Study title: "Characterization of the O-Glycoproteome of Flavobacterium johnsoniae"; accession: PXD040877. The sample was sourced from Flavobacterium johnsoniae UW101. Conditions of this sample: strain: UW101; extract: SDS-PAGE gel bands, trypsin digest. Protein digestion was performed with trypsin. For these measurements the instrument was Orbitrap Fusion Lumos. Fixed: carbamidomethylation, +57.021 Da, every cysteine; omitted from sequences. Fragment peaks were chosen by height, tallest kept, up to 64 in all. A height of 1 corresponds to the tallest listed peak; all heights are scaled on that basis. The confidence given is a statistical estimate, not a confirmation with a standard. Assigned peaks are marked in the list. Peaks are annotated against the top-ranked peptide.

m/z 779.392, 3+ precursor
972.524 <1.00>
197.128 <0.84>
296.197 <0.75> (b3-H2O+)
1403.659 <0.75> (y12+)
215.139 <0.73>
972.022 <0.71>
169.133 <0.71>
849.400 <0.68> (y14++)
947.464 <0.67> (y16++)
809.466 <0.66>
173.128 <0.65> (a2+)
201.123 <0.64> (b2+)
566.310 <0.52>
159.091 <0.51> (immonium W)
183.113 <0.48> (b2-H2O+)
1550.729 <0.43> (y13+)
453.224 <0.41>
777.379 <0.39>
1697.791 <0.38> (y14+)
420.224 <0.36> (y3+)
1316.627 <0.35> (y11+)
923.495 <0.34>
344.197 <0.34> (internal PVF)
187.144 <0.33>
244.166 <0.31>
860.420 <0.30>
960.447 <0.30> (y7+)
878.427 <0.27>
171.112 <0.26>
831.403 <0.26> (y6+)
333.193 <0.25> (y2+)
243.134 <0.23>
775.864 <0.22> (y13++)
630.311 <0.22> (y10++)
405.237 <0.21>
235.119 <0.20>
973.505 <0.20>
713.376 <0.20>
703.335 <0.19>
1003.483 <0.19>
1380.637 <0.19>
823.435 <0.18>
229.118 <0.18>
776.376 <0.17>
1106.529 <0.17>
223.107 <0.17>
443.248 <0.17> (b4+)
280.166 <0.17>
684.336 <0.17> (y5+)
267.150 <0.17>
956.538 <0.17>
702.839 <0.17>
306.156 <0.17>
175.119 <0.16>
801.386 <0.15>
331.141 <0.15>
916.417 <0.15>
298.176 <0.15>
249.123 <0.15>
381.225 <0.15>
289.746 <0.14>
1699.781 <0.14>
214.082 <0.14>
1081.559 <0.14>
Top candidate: VTLEPVFFSGGNKEFTYSWK 99%
Modifications: none | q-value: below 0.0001 | From protein: PKD domain containing protein (Fjoh_0603, A5FMD3) | Location: 346-365 | Measured neutral mass: 2335.154 Da | Stretches of unproven order: V1-T2, L3-E4, P5-V6, G11-K13, T16-Y17, W19-K20